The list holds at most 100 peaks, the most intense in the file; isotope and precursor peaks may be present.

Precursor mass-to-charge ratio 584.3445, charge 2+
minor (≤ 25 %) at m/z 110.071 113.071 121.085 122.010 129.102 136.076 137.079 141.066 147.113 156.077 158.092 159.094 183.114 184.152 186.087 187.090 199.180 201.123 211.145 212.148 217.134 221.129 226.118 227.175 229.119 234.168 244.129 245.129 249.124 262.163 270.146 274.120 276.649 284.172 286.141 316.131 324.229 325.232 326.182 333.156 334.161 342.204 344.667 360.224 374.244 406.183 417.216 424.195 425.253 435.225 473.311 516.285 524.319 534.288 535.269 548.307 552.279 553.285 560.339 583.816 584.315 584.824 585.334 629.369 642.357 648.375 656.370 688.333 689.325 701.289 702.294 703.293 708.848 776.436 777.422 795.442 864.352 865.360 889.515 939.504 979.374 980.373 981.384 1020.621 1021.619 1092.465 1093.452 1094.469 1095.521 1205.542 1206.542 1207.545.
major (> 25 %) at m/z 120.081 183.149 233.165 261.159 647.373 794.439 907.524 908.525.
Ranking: {"FLLFSSLVNK": "99%"}
Chemical formula: C57H90N12O14
Calculated monoisotopic mass: 1166.6699 Da
Precursor error: +3.9 ppm
Organism: Rattus norvegicus
Neutral mass: 1166.674 Da
Order not shown by the fragments: none
Assignments: y1+ 147.113; y3+ 360.224; y4+ 473.311; y5+ 560.339; y6+ 647.373; y7+ 794.439; y9+ 1020.621; b2+ 261.159; b3+ 374.244; b8+ 907.524; y1-H2O+ 129.102; y2-NH3+ 244.129; y6-H2O+ 629.369; y7-H2O+ 776.436; y7-NH3+ 777.422; b8-H2O+ 889.515; a2+ 233.165; internal SL-H2O 183.114; internal LL-CO 199.180; internal SL 201.123; internal LL 227.175; internal LFSS 435.225; immonium F 120.081; immonium F isotope 121.085; a2+ isotope 234.168; b2+ isotope 262.163; y6+ isotope 648.375; y7+ isotope 795.442; b8+ isotope 908.525; y9+ isotope 1021.619

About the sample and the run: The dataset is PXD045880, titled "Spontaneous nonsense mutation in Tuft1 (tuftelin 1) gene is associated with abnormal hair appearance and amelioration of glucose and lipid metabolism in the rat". The sample derives from Rattus norvegicus. The digestion used trypsin. These are HCD spectra acquired on Orbitrap Exploris 480.